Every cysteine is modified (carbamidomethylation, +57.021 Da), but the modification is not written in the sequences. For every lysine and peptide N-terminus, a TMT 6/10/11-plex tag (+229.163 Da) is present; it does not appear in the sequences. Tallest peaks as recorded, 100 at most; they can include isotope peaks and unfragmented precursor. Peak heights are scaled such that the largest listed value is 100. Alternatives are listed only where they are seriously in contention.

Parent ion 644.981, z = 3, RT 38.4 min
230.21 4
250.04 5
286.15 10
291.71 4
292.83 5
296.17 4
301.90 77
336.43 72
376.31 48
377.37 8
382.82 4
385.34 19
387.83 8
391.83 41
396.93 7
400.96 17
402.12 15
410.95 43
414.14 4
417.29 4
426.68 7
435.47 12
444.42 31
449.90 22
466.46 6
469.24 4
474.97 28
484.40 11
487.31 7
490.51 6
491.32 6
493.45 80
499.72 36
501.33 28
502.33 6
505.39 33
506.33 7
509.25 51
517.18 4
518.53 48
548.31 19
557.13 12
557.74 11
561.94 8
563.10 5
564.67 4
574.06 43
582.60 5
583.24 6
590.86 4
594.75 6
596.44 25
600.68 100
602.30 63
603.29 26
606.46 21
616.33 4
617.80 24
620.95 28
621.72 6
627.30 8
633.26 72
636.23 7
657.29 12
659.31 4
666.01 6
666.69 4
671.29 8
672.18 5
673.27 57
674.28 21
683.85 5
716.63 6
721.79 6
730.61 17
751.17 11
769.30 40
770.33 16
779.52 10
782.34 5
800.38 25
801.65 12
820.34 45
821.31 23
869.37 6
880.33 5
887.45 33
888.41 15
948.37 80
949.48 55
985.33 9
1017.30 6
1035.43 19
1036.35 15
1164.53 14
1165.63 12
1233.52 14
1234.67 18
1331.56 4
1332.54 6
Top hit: TAVDGFQSES[+79.9663]PEK - 99%
Modified residues: phosphorylation on S10
Formula: C75[13C]8H132N17[15N]2O31P
Bond coverage: 11 of 12
Protein: Chromodomain Y-like protein (CDYL, Q9Y232)
Position in protein: 207-219
Observed mass: 1931.921 Da
Assignments: 493.45: y6++ | 948.37: b7 | 301.90: y3++ | 602.30: y3 | 673.27: b5 | 949.48: b7 iso1 | 509.25: b8-H2O++ | 376.31: y1 | 518.53: b8++ | 820.34: b6 | 574.06: b9-H2O++ | 410.95: b6++ | 769.30: y4 | 505.39: y2 | 444.42: y6-H3PO4++ | 501.33: b3 | 474.97: b7++ | 603.29: y3 iso1 | 800.38: y5-H3PO4 | 821.31: b6 iso1 | 449.90: y5++ | 674.28: b5 iso1 | 548.31: y7-H2O++ | 385.34: y4++ | 1035.43: b8 | 400.96: y5-H3PO4++ | 730.61: b12-H3PO4++ | 770.33: y4 iso1 | 1036.35: b8 iso1 | 1164.53: b9 | 1233.52: b10-H3PO4 | 1165.63: b9 iso1 | 657.29: b10-H2O++ | 801.65: y12++ | 557.13: y7++ | 779.52: b12++ | 985.33: y6 | 671.29: y4-H3PO4 | 377.37: y1 iso1 | 506.33: y2 iso1 | 487.31: y2-H2O | 502.33: b3 iso1 | 880.33: y5-H2O | 1331.56: b10 | 616.33: b4 | 659.31: y9++

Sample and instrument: Species: Homo sapiens. Sample details: strain: HEK293T; material: cells; extract: phosphopeptide enrichment (Fe-NTA); fraction: 4. Enzyme: trypsin. Instrument = Orbitrap Fusion Lumos; fragmentation = CID. The fragment scans are low resolution (about ±0.5 m/z).